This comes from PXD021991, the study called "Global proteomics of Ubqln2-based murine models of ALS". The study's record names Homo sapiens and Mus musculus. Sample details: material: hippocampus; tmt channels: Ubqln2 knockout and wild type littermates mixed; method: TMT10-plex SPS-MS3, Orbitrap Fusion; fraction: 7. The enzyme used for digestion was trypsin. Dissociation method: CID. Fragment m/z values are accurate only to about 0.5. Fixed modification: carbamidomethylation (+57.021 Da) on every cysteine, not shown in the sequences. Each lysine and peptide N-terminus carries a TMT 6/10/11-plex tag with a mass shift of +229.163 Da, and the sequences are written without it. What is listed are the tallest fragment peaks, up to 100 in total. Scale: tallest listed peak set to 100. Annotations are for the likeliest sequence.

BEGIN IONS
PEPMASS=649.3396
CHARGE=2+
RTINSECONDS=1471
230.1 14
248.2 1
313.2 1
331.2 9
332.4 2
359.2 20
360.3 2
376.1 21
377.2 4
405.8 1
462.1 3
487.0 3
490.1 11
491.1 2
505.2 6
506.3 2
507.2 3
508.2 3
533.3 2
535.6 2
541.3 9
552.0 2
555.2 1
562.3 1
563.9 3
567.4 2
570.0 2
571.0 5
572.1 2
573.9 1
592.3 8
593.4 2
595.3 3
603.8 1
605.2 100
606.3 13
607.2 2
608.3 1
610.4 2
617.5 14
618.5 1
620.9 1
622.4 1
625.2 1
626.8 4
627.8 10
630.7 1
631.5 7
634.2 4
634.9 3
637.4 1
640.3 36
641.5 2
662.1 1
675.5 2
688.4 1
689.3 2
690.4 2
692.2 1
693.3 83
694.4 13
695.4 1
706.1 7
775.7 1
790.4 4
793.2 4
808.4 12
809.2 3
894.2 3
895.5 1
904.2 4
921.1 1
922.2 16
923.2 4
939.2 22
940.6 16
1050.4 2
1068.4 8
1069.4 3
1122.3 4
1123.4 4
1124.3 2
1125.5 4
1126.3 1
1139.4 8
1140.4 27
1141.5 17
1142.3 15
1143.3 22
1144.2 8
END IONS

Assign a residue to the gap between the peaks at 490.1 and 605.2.
The peaks are 115.1 apart, matching aspartate (D) with residue mass 115.0.

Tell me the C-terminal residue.
K, lysine.

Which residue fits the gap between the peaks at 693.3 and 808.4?
The observed gap, 115.1, agrees with the residue mass of aspartate (D), 115.0.

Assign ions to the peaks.
376.1 [y1] | 505.2 [y2] | 592.3 [y3] | 693.3 [y4] | 808.4 [y5] | 939.2 [y6] | 359.2 [b1] | 490.1 [b2] | 605.2 [b3] | 706.1 [b4] | 793.2 [b5] | 922.2 [b6] | 790.4 [y5-H2O] | 904.2 [b6-H2O] | 331.2 [a1] | 462.1 [a2] | 640.3 [prec-H2O 2+] | 360.3 [b1 M+1] | 377.2 [y1 M+1] | 491.1 [b2 M+1] | 506.3 [y2 M+1] | 593.4 [y3 M+1] | 606.3 [b3 M+1] | 694.4 [y4 M+1] | 809.2 [y5 M+1] | 923.2 [b6 M+1]

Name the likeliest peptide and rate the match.
  EMDTSEK, probability 99%

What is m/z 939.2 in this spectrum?
The signal at m/z 939.2 corresponds to y6, namely the last 6 residues (MDTSEK), charge 1+.